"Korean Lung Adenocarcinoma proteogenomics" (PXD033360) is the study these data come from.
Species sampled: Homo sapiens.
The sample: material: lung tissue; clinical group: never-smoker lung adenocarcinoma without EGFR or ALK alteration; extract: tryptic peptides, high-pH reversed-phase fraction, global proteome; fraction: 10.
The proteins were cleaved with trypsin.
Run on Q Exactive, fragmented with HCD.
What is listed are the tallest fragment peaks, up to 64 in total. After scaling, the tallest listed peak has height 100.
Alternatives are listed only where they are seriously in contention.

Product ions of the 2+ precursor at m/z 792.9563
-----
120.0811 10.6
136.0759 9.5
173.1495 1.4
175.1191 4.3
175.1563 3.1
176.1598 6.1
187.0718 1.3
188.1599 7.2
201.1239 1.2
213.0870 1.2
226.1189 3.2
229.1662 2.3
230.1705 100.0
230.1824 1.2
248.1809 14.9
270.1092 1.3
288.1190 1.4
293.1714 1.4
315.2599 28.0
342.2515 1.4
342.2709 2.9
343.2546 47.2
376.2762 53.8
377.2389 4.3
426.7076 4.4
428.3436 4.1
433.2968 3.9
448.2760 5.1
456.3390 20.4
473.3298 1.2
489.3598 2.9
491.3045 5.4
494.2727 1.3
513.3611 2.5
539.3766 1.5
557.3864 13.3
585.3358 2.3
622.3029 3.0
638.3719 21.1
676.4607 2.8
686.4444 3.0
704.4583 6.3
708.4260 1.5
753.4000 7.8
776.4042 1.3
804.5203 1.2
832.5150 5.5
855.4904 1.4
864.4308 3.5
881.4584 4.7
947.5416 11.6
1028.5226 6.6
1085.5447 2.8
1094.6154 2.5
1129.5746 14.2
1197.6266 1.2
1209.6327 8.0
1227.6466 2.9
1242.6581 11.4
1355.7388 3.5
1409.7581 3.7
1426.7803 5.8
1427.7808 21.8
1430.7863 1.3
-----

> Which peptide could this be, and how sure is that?
[TMT6plex]-IITFQDFDK[TMT6plex] [confident]

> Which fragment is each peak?
- imm(F), 120.0811
- whole tag, 230.1705
- a1, 315.2599
- b1, 343.2546
- y1, 376.2762
- a2, 428.3436
- b2, 456.3390
- y2, 491.3045
- b3-H2O, 539.3766
- b3, 557.3864
- y3, 638.3719
- a4, 676.4607
- b4-H2O, 686.4444
- b4, 704.4583
- y4, 753.4000
- a5, 804.5203
- b5, 832.5150
- y5-NH3, 864.4308
- y5, 881.4584
- b6, 947.5416
- y6, 1028.5226
- b7, 1094.6154
- y7, 1129.5746
- b8, 1209.6327
- y8, 1242.6581